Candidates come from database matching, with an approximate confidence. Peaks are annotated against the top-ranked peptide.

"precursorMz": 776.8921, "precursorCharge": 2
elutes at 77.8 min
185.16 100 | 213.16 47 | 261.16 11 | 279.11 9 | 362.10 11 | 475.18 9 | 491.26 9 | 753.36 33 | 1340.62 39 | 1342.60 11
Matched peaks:
y2	261.16
y4	491.26
y6	753.36
y11	1340.62
b2	213.16
a2	185.16
internal MDD	362.10
internal IMDD	475.18
Plausible peptides:
- VIMDDLLFDMVNK, good, 90%
Modified residues: none
Chemical formula: C69H113N15O21S2
Monoisotopic mass: 1551.7677 Da
Precursor error: +1.3 ppm
From protein: Translation machinery-associated protein 64 (TMA64, Q04600)
Observed mass: 1551.770 Da

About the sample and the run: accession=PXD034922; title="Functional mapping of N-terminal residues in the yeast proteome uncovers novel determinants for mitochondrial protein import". The sample under study is from Saccharomyces cerevisiae. Sample conditions: strain: BY4741; material: cells; genotype: ARD1-protein A tagged; treatment: bait Ard1p (NatA); extract: IgG affinity purification of translating ribosomes (sel-TRAP). Digestion protease: trypsin. Spectra were acquired by HCD fragmentation; the instrument was Q Exactive.